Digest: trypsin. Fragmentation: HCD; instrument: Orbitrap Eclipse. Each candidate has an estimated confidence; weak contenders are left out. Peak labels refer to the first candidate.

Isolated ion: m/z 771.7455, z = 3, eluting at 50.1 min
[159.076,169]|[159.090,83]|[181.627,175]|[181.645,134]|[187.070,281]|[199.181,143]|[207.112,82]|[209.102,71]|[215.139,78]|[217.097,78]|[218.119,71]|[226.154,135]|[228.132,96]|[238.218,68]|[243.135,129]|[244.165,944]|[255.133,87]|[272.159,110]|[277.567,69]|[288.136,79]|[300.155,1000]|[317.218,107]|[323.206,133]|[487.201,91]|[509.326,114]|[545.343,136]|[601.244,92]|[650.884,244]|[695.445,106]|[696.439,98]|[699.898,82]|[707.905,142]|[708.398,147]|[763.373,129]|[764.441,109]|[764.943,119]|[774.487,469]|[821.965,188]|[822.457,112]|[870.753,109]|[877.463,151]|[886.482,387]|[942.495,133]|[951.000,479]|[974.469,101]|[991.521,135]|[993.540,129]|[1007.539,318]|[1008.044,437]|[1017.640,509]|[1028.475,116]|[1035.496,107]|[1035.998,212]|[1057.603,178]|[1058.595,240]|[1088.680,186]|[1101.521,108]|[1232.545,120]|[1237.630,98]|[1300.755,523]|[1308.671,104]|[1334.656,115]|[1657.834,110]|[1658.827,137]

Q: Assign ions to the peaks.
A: 159.076 a2, 187.070 b2, 215.139 int LE-CO, 226.154 y2-H2O, 228.132 int LN, 243.135 int LE, 244.165 y2, 272.159 a3, 300.155 b3, 323.206 int PPK, 487.201 int LEED, 509.326 y9++, 650.884 y12++, 695.445 y6, 707.905 y13++, 764.441 y14++, 764.943 y14++ 13C, 821.965 y15++, 877.463 y16-H2O++, 886.482 y16++, 942.495 y17-NH3++, 951.000 y17++, 1007.539 y18++, 1008.044 y18++ 13C, 1017.640 y9, 1088.680 y10, 1300.755 y12

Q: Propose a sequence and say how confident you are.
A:
  DAILEEDLNPDAPPKPQLIPK: 99%

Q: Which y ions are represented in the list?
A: y2, y6, y9, y10, y12, y13, y14, y15, y16, y17 and y18.

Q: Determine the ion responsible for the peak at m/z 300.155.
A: Peak at m/z 300.155, assigned b3: the first 3 residues (DAI), charge 1+.

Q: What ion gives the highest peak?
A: m/z 300.155 is assigned as b3, that is, the first 3 residues (DAI), charge 1+.